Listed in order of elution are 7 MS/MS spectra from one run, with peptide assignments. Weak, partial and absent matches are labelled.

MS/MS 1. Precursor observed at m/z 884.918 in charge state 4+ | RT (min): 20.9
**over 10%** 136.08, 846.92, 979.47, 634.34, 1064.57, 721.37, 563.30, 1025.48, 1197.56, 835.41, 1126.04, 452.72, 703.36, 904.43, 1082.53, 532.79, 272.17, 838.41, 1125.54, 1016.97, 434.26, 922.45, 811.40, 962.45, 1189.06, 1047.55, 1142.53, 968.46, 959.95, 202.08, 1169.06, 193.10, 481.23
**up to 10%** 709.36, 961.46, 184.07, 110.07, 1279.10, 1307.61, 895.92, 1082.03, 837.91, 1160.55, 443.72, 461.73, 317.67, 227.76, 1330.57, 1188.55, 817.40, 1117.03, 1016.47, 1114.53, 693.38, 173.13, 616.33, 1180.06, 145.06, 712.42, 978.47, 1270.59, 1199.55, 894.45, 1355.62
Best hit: (tmtpro)-EEASNSGYGSSINQDAGFHTN(deam)GTGHGNLRPR via the M+1 peak, probability 90%
Source protein: RNA-binding protein 12B (RBM12B, Q8IXT5)
Residues the ladder does not order: G17-F18, H19-N21, G22-H25, G26-R29, P30-R31
Ions assigned: 110.07 is immonium H | 136.08 is immonium Y | 145.06 is internal SG | 184.07 is internal SN-H2O | 202.08 is internal SN | 272.17 is y2 | 434.26 is b1 | 532.79 is y10++ | 563.30 is b2 | 616.33 is b3-H2O | 634.34 is b3 | 703.36 is b4-H2O | 709.36 is y13++ | 712.42 is y6 | 721.37 is b4 | 811.40 is y15++ | 817.40 is b5-H2O | 835.41 is b5 | 837.91 is y16-H2O++ | 838.41 is y16-NH3++ | 846.92 is y16++ | 894.45 is a6 | 895.92 is y17-NH3++ | 904.43 is y17++ | 922.45 is b6 | 959.95 is y18-NH3++ | 961.46 is b7-H2O | 962.45 is b7-NH3 | 968.46 is y18++ | 979.47 is b7 | 1016.47 is y19-H2O++ | 1016.97 is y19-NH3++ | 1025.48 is y19++ | 1047.55 is y10-NH3 | 1064.57 is y10 | 1082.03 is y20++ | 1082.53 is y20++ M+1 | 1114.53 is a8 | 1117.03 is y21-NH3++ | 1125.54 is y21++ | 1126.04 is y21++ M+1 | 1142.53 is b8 | 1160.55 is y22-NH3++ | 1169.06 is y22++ | 1188.55 is y23-H2O++ | 1189.06 is y23-NH3++ | 1197.56 is y23++ | 1199.55 is b9 | 1270.59 is y24-NH3++ | 1279.10 is y24++ | 1307.61 is y25++ | 1355.62 is b11-H2O

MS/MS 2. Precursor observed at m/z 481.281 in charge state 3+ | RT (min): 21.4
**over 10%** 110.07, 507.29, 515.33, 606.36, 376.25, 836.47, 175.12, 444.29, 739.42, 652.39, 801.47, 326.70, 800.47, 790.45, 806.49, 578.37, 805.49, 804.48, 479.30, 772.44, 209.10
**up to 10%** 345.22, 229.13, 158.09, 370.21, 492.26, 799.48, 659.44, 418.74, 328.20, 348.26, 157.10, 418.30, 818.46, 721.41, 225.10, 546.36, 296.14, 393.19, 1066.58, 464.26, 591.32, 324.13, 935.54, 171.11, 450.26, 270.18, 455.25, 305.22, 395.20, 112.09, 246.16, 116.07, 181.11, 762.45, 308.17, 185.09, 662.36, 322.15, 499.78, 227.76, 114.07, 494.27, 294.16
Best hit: (tmtpro)-AMVPSHAVVAR, probability 99%
Source protein: Serotransferrin (TF, Q29443)
Residues the ladder does not order: none
Ions assigned: 110.07 is immonium H | 112.09 is immonium R-NH3 | 157.10 is internal PS-CO | 158.09 is y1-NH3 | 171.11 is internal AV | 175.12 is y1 | 181.11 is internal HA-CO | 185.09 is internal PS | 209.10 is internal HA | 225.10 is internal SH | 229.13 is y2-NH3 | 246.16 is y2 | 270.18 is internal AVV | 296.14 is internal SHA | 305.22 is cleaved tag | 308.17 is internal HAV | 322.15 is internal PSH | 326.70 is y6++ | 328.20 is y3-NH3 | 345.22 is y3 | 348.26 is a1 | 370.21 is y7++ | 376.25 is b1 | 393.19 is internal PSHA | 395.20 is internal SHAV | 418.74 is y8++ | 444.29 is y4 | 455.25 is b6-H2O++ | 464.26 is b6++ | 479.30 is a2 | 492.26 is internal PSHAV | 499.78 is b7++ | 507.29 is b2 | 515.33 is y5 | 578.37 is a3 | 591.32 is internal PSHAVV | 606.36 is b3 | 652.39 is y6 | 721.41 is y7-H2O | 739.42 is y7 | 762.45 is a5 | 772.44 is b5-H2O | 790.45 is b5 | 818.46 is y8-H2O | 836.47 is y8 | 935.54 is y9 | 1066.58 is y10

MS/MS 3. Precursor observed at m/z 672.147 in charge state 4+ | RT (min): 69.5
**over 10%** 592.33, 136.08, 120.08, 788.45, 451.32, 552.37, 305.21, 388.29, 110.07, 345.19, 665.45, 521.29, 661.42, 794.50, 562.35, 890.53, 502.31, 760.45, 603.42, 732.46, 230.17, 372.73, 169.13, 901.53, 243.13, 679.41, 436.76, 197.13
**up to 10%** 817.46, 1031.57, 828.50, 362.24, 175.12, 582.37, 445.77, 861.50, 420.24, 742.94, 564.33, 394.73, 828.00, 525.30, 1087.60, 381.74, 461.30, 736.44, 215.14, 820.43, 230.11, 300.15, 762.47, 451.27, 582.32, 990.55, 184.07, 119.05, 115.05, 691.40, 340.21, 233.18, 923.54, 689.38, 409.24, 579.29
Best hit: (tmtpro)-DTAPVLEGLK(tmtpro)EEEITK(tmtpro) via the M+1 peak, probability 99%
Source protein: Mitochondrial proton/calcium exchanger protein (LETM1, O95202)
Residues the ladder does not order: K10-E11
Ions assigned: 300.15 is internal LEG | 305.21 is cleaved tag | 420.24 is b1 | 451.32 is y1 | 521.29 is b2 | 552.37 is y2 | 564.33 is a3 | 592.33 is b3 | 603.42 is internal GLK(tmtpro) | 665.45 is y3 | 689.38 is b4 | 691.40 is internal K(tmtpro)EE | 732.46 is internal EGLK(tmtpro) | 742.94 is y7++ | 760.45 is a5 | 788.45 is b5 | 794.50 is y4 | 820.43 is internal K(tmtpro)EEE | 828.00 is y9++ | 828.50 is y9++ M+1 | 901.53 is b6 | 923.54 is y5 | 1087.60 is b8

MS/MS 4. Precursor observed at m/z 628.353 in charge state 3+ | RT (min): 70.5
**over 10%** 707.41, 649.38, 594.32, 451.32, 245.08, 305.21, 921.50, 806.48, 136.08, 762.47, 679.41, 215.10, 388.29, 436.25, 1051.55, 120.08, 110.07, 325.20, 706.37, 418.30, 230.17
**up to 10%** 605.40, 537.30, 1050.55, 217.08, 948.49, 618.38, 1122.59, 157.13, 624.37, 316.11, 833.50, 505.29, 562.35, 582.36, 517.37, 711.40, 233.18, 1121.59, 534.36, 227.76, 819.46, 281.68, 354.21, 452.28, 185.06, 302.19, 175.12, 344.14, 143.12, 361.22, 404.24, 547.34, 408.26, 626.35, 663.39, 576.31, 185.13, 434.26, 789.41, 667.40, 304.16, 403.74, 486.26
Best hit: (tmtpro)-MTGLVDEAIDT(-h2o)K(tmtpro), probability 80%; alternatively (tmtpro)-MTGLVDEAID(-h2o)TK(tmtpro), probability 5%
Source protein: Vinculin (VCL, P18206)
Ions assigned for the leading candidate: 157.13 is internal AI-CO | 185.13 is internal AI | 215.10 is internal VD | 217.08 is internal DE-CO | 245.08 is internal DE | 305.21 is cleaved tag | 316.11 is internal DEA | 325.20 is y3++ | 344.14 is internal VDE | 408.26 is a1 | 436.25 is b1 | 451.32 is y1 | 534.36 is y2 | 537.30 is b2 | 576.31 is b3-H2O | 594.32 is b3 | 649.38 is y3 | 679.41 is a4 | 707.41 is b4 | 762.47 is y4 | 806.48 is b5 | 833.50 is y5 | 921.50 is b6 | 1050.55 is b7 | 1121.59 is b8

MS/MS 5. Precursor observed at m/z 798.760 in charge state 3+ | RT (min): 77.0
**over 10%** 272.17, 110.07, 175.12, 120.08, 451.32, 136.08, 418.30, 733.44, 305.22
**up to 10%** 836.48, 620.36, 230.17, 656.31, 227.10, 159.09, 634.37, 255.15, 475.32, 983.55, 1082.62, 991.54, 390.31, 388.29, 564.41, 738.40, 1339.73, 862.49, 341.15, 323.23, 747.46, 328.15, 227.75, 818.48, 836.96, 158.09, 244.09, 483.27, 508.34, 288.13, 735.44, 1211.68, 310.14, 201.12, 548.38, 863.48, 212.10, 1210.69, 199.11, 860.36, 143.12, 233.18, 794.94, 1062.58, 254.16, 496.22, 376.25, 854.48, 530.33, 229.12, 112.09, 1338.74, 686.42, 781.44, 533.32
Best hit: (tmtpro)-IGPYTFVQQHLM(ox)IGTDPR via the M+1 peak, probability 99%
Source protein: NAD-dependent protein deacetylase sirtuin-1 (SIRT1, Q96EB6)
Residues the ladder does not order: P3-Y4, M12-D16
Ions assigned: 110.07 is immonium H | 112.09 is immonium R-NH3 | 120.08 is immonium F | 136.08 is immonium Y | 158.09 is y1-NH3 | 175.12 is y1 | 254.16 is y2-H2O | 255.15 is y2-NH3 | 272.17 is y2 | 305.22 is cleaved tag | 390.31 is a1 | 418.30 is b1 | 475.32 is b2 | 735.44 is b4 | 738.40 is b10++ | 794.94 is b11++ | 818.48 is b5-H2O | 836.48 is b5 | 854.48 is y8-CH4SO | 983.55 is b6 | 991.54 is y9-CH4SO | 1082.62 is b7 | 1210.69 is b8 | 1211.68 is b8 M+1 | 1338.74 is b9 | 1339.73 is b9 M+1

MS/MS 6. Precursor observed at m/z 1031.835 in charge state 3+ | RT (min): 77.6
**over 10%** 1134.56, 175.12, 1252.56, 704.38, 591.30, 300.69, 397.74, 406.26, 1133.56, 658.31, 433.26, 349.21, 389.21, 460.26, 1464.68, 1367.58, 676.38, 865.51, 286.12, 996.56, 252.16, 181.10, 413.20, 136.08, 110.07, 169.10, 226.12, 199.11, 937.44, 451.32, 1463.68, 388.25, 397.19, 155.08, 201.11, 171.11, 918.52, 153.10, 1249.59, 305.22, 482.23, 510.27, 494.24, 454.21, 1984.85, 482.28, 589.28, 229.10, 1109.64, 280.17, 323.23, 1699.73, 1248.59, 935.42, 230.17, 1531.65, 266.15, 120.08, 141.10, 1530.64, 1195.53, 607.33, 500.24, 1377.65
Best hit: (tmtpro)-TPPPPAMIPMGPAYN(deam)GYPGGYPGDVDR via the M+1 peak, probability 90%
Source protein: Lipolysis-stimulated lipoprotein receptor (LSR, Q86X29)
Residues the ladder does not order: P2-A6, P9-A13, Y17-P18, G19-Y21, P22-D24, V25-D26
Ions assigned: 136.08 is immonium Y | 175.12 is y1 | 226.12 is internal GPA | 266.15 is internal PPA | 286.12 is internal PMG | 305.22 is cleaved tag | 389.21 is y3 | 397.19 is internal PPAM | 406.26 is b1 | 454.21 is internal PMGPA | 460.26 is internal PPPPA | 494.24 is internal PPPAM | 510.27 is internal PPAMI | 591.30 is internal PPPPAM | 607.33 is internal PPPAMI | 658.31 is y6 | 865.51 is b6 | 935.42 is y9 | 996.56 is b7 | 1109.64 is b8 | 1195.53 is y11 | 1252.56 is y12 | 1367.58 is y13 | 1530.64 is y14 | 1531.65 is y14 M+1

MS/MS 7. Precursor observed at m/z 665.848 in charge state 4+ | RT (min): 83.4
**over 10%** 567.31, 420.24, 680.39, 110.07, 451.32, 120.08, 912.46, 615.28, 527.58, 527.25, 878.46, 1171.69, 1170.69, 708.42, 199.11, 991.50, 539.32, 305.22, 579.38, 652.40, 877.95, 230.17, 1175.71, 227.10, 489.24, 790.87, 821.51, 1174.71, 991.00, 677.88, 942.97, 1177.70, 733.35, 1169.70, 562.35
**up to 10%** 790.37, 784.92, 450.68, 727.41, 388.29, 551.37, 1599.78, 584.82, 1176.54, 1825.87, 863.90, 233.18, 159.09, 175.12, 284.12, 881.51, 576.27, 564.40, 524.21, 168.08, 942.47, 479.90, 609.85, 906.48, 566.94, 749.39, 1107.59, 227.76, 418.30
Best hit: unknown

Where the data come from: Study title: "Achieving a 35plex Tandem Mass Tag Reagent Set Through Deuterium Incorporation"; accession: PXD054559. The sample was prepared from Homo sapiens. The study extends TMTpro isobaric tagging to a 35-plex set by adding deuterium-containing reporter variants, normalising non-deuterated and deuterated channels as separate sub-plexes joined by a bridge channel. The approach was applied to compare protein expression between human cell lines and to a cysteine chemoproteomics experiment for compounds binding Pin1 cysteine-113. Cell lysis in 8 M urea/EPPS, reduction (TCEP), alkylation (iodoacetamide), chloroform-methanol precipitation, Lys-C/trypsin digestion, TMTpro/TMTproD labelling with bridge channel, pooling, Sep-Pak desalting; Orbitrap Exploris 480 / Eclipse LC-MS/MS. The digesting enzyme was trypsin. Method used for fragmentation: HCD.